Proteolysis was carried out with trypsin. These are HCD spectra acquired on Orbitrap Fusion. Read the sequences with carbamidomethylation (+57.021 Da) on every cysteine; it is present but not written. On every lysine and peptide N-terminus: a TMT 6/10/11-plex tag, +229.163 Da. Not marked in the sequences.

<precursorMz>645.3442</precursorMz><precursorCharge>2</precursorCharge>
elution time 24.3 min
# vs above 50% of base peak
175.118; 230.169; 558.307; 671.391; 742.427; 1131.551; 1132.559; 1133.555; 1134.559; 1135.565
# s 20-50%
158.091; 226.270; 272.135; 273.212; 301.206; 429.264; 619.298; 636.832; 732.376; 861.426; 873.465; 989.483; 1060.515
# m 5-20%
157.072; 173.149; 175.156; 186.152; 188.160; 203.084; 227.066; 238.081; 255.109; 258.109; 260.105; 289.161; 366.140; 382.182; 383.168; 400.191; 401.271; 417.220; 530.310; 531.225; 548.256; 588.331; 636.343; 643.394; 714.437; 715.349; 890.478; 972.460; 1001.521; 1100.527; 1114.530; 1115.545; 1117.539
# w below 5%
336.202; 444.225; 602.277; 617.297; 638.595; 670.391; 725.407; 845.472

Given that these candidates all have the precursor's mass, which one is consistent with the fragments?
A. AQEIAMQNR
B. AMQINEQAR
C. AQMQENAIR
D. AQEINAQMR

A
The b and y ions that match come to 15 for A, 4 for B, 5 for C and 9 for D.

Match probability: 99%
Fragment matches:
b5 742.427
cleaved tag 230.169
b3 558.307
y1 175.118
b4 671.391
b1 301.206
b2 429.264
a1 273.212
b6 873.465
y8 989.483
y6 732.376
y5 619.298
y2-17 272.135
y1-17 158.091
y7 861.426
prec-17^2 636.832
a4 643.394
a3 530.310
y8-17 972.460
y4 548.256
y3-17 400.191
y2 289.161
int(QE) 258.109
int(MQ) 260.105
a2 401.271
y3 417.220
b7 1001.521
a5 714.437
int(AM) 203.084
y6-17 715.349
prec-18^2 636.343
a6 845.472
b5-17 725.407
int(IAMQ) 444.225